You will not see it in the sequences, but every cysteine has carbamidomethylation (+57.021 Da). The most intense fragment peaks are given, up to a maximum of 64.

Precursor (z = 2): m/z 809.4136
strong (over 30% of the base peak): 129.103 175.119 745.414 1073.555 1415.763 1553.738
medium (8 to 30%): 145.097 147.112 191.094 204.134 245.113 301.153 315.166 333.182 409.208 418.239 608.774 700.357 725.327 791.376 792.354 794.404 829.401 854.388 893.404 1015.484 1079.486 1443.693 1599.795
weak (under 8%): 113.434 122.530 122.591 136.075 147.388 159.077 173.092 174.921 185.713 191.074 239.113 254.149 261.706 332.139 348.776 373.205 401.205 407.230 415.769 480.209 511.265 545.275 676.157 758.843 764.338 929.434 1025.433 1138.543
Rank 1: SDSVRPGVSVSESGVR (prob. 90%)
PTMs: none; Molecular formula: C65H112N22O26; Theoretical neutral mass: 1616.8118 Da; Error: +0.5 ppm; Intensity explained: 27%; Backbone bonds with an ion: 4 of 15; Protein match: Streptothricin hydrolase (sttH2, A0ABY3Z3V5); Organism: Streptomyces rimosus
Fragment ions:
| m/z | ion |
|---|---|
| 175.119 | y1 |
| 254.149 | internal-PGV |
| 373.205 | internal-VSVS |
| 418.239 | y4 |
| 545.275 | b5 |
| 1073.555 | y11 |
| 1415.763 | y14 |
| 1443.693 | b15 |

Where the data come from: Taxonomy: Streptomyces rimosus subsp. rimosus. Recorded for this sample: material: cells. The digestion used trypsin. Acquisition instrument: Q Exactive HF. Peaks come from MaxQuant's processed lists, in which most multiply charged fragments are given as 1+.